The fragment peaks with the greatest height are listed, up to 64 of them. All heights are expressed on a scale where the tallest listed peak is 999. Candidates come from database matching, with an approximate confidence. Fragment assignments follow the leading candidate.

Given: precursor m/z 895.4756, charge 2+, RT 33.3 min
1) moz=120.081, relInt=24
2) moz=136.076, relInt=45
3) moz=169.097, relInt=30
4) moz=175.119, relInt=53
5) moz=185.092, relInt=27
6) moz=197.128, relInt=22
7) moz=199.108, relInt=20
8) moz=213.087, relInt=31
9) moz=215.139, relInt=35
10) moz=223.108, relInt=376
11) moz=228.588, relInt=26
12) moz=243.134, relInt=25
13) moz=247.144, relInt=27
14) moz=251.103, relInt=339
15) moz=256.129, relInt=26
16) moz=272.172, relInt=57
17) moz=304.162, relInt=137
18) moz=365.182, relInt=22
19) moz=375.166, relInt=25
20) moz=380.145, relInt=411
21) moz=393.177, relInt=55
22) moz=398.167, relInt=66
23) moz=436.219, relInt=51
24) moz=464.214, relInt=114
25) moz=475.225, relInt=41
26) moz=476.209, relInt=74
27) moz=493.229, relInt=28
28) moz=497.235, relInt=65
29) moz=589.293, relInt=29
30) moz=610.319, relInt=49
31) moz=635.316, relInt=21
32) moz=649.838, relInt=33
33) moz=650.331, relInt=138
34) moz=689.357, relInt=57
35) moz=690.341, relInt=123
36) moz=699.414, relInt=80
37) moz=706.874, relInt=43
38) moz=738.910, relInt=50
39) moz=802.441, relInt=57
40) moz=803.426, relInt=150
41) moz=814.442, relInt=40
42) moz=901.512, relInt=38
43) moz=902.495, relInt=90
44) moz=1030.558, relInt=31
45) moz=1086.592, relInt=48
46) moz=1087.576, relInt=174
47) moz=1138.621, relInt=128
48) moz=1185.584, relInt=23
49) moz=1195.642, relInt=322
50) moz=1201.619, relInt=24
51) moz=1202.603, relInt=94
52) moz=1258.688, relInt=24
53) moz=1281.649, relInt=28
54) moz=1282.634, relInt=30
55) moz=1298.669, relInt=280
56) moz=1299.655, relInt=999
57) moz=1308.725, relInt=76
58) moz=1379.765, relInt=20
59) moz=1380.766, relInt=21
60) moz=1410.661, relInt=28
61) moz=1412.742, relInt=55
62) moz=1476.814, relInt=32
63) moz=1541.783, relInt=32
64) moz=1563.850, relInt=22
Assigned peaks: 175.12 y1 +R, 272.17 y2 +P, 699.41 y7, 814.44 y8 +D, 1138.62 y11 +PNL, 1195.64 y12 +G, 1308.73 y13 +L, 1379.77 y14 +A, 1476.81 y15 +P, 738.91 y15^2, 1563.85 y16 +S, 393.18 b4-H2O, 464.21 b5-H2O, 199.11 a2, 1380.77 y14 isotope
Assignment: EPSPALGPNLDGSGLLPR, almost certain
Error: -0.2 ppm; Intensity explained: 19%; Bonds covered: 10 of 17; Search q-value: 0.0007; Observed mass: 1788.937 Da

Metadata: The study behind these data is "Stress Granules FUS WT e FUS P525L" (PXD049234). Sampled organism(s): Homo sapiens. Cleaved with trypsin. Fragmentation by HCD; spectra measured on Orbitrap Exploris 480.